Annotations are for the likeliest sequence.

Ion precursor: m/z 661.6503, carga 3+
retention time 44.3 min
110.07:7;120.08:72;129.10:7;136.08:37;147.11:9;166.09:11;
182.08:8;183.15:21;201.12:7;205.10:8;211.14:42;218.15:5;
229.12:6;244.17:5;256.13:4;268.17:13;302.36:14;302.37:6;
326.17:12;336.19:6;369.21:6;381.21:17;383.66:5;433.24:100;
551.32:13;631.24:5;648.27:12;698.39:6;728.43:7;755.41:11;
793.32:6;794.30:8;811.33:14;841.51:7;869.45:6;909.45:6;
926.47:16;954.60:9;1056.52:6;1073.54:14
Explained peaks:
y(1) 147.11
y(2) 218.15
y(3) 381.21
y(5) 551.32
y(6) 698.39
y(7) 755.41
y(8) 869.45
y(9) 926.47
y(10) 1073.54
b(6) 648.27
b(7) 811.33
y(1)-H2O 129.10
y(2)-NH3 201.12
y(9)-NH3 909.45
y(10)-NH3 1056.52
b(6)-NH3 631.24
b(7)-H2O 793.32
b(7)-NH3 794.30
a(3) 244.17
internal-FG 205.10
internal-LD 229.12
immonium F 120.08
immonium Y 136.08
Top candidate: TGLDM(+15.99)NYVFGNGFGIYAK - 99%
Modifications: oxidation on M5
Molecular formula: C91H131N21O27S
Calculated monoisotopic mass: 1981.9244 Da
Precursor mass error: +2.4 ppm
Matched intensity: 52%
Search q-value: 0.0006
Precursor neutral mass: 1981.929 Da

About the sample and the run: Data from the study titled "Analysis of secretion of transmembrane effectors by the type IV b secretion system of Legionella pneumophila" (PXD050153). Sample species: Legionella pneumophila. Sucrose gradient membrane fractionation into 12 fractions, optional 8 M urea extraction, SDS-PAGE, in-gel trypsin/chymotrypsin digestion; Easy-nLC 1200 reversed phase 57 or 87 min gradient, Q Exactive HF data-dependent HCD. The protease here was trypsin. Ions fragmented via HCD.